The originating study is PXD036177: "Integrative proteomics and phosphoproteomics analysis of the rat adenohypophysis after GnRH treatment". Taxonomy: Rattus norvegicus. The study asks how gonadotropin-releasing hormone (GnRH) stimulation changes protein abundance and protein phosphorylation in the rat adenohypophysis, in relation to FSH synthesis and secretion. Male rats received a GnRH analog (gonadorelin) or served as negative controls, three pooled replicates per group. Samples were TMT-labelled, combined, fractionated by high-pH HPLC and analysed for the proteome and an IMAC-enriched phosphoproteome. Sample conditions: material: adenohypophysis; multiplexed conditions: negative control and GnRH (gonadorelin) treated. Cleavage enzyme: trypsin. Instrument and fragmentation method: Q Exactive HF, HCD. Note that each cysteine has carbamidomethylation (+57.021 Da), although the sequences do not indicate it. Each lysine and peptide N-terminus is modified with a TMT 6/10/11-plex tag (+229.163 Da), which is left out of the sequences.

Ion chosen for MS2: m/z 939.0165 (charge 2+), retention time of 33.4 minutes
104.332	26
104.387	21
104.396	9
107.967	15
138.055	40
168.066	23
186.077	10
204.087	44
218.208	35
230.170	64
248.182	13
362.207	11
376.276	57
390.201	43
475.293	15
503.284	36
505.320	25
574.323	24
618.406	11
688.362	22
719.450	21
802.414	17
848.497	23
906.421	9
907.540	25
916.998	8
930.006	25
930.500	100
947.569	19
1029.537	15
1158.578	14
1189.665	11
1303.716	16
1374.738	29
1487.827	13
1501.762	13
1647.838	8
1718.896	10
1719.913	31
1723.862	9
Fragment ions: y_1+ +K at 376.28; y_2+ +E at 505.32; y_3+ +L at 618.41; y_4+ +T at 719.45; y_5+ +E at 848.50; y_6+ +V at 947.57; y_8+ +NQ at 1189.67; y_9+ +N at 1303.72; y_10+ +A at 1374.74; y_11+ +I at 1487.83; b_1+ +C at 390.20; b_2+ +I at 503.28; b_3+ +A at 574.32; b_4+ +N at 688.36; b_5+ +N at 802.41; b_7+ +QV at 1029.54; b_8+ +E at 1158.58; b_11+ +TLE at 1501.76; a_1+ at 362.21; a_2+ at 475.29; prec-H2O++ at 930.01; prec-NH3++ at 930.50; whole tag at 230.17
Peptide candidates:
#1 CIANNQVETLEK	0.99
Modified residues: only the fixed ones
Calculated mass: 1876.0130 Da
Explained intensity: 65%
Bonds covered: 11 of 11
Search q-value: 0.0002
Source protein: Leucine-rich PPR motif-containing protein, mitochondrial (Lrpprc, Q5SGE0)
Residues: 929-940
Taxon: Rattus norvegicus
Observed mass: 1876.018 Da
Order taken from the database: none